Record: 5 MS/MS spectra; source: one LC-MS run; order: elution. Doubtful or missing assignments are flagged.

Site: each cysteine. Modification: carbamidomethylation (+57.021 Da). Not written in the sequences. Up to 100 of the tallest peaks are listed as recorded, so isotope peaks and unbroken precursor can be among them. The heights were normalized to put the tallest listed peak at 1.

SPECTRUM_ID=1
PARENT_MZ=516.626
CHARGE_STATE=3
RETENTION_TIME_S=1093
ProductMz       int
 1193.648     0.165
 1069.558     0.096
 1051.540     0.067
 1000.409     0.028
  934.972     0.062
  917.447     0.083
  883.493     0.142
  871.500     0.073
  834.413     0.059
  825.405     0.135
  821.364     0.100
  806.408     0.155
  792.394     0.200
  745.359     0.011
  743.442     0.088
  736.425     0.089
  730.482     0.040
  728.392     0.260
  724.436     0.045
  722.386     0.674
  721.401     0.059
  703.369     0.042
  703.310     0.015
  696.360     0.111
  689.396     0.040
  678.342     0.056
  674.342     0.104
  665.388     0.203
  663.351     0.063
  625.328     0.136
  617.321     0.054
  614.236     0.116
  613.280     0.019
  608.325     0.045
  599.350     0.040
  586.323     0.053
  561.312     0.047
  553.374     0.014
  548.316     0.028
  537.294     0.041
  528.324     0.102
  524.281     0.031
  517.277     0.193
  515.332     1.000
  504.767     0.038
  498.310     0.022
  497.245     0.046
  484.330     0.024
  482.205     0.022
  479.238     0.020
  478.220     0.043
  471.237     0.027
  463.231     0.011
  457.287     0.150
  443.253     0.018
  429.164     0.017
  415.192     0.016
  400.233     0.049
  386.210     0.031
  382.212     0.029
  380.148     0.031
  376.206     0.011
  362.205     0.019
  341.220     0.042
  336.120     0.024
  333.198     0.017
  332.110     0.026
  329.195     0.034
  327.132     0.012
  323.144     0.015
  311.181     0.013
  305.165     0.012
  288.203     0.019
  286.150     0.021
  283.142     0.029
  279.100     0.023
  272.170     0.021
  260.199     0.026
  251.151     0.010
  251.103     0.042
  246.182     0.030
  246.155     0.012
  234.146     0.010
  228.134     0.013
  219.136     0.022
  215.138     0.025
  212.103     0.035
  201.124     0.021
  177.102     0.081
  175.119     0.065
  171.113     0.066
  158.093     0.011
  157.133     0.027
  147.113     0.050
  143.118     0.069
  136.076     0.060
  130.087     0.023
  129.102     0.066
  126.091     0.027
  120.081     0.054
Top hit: AVAIGAGHQAANNLLK (70%)
Precursor neutral mass: 1546.856 Da
Assignments: y1-H2O+ 129.102; y1-NH3+ 130.087; a2+ 143.118; y1+ 147.113; b2+ 171.113; y2+ 260.199; y7+ 743.442; y8+ 871.500; y12+ 1193.648
Likely co-fragmented peptide: TDDPNAVDYGEFAHAPGRK (4+, m/z 515.74): b3+ 332.110; b4+ 429.164; y4+ 457.287; y5+ 528.324; y6+ 665.388; y7+ 736.425; y8+ 883.493; y10+ 1069.558

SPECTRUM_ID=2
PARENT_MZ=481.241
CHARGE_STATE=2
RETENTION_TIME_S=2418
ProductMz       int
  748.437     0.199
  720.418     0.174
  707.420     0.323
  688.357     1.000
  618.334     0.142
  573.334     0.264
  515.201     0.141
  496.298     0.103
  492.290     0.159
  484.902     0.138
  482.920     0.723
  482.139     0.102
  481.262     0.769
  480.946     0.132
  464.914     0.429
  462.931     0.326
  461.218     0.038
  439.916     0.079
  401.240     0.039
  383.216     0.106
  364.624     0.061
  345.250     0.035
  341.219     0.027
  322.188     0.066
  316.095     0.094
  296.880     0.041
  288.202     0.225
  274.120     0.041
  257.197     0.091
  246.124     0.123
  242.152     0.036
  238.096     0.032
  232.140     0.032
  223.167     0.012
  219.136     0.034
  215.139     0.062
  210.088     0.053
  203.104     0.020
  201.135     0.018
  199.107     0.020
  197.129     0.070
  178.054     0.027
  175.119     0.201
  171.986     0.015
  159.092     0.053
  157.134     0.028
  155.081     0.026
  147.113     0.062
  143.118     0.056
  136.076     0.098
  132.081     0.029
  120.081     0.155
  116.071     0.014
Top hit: SWDGLDLR (45%)
Precursor neutral mass: 960.467 Da
Assignments: Imm-W 159.092; y1+ 175.119; a2+ 246.124; b2+ 274.120; y2+ 288.202; y5+ 573.334; y6+ 688.357

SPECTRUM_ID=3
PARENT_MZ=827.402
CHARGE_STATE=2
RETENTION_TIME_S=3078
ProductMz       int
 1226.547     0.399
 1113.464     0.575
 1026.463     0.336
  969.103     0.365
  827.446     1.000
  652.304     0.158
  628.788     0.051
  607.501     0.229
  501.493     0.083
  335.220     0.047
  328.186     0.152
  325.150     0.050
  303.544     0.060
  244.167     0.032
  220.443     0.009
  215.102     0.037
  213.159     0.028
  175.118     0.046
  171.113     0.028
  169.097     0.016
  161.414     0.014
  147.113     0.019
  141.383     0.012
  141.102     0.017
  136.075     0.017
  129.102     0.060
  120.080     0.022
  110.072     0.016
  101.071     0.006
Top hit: unknown
Precursor neutral mass: 1652.789 Da

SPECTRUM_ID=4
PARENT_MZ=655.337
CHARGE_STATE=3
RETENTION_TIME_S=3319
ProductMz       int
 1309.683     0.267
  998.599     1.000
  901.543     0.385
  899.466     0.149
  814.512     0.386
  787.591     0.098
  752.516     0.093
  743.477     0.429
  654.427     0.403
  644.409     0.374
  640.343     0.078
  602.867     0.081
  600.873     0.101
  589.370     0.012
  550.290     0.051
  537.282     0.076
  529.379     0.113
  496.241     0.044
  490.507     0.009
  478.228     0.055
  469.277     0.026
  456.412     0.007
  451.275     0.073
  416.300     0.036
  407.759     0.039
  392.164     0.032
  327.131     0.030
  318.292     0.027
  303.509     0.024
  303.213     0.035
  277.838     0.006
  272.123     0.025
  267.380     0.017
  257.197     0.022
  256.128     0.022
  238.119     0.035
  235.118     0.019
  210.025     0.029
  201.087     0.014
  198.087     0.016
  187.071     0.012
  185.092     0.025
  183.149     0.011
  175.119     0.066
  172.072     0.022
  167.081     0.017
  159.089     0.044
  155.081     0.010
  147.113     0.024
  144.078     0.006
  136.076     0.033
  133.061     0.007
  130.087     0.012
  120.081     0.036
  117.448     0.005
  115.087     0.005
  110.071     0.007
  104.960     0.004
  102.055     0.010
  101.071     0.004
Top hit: FPPVSGYSPDICDLIKR (60%)
Precursor neutral mass: 1962.989 Da
Assignments: Imm-F 120.081; Imm-Y 136.076; y1+ 175.119; y2+ 303.213; y3+ 416.300; y4+ 529.379; y5+ 644.409

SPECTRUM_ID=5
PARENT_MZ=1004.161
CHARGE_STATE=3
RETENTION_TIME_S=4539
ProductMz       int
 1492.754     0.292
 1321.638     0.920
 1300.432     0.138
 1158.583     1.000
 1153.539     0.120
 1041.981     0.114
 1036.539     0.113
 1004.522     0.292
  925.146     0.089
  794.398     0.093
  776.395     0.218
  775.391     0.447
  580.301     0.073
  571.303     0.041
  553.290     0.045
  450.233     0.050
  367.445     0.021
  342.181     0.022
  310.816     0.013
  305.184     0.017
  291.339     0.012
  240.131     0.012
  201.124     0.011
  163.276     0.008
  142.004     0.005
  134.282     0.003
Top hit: GTVTYIAPTGHYNVEEEIIEVDFQGTK (60%)
Precursor neutral mass: 3009.461 Da
Assignments: y3+ 305.184; y9+ 1036.539; b21++ 1158.583

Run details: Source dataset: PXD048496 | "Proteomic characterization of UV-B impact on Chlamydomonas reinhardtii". The material is from Chlamydomonas reinhardtii. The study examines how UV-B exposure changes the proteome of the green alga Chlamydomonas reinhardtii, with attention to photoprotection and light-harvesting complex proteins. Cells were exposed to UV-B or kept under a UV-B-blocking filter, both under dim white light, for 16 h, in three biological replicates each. The sample: material: cells, membrane-enriched pellet; treatment: UV-B; time: 16 h; medium: High Salt Medium. The peptides come from proteins digested with trypsin. Acquired on Q Exactive HF.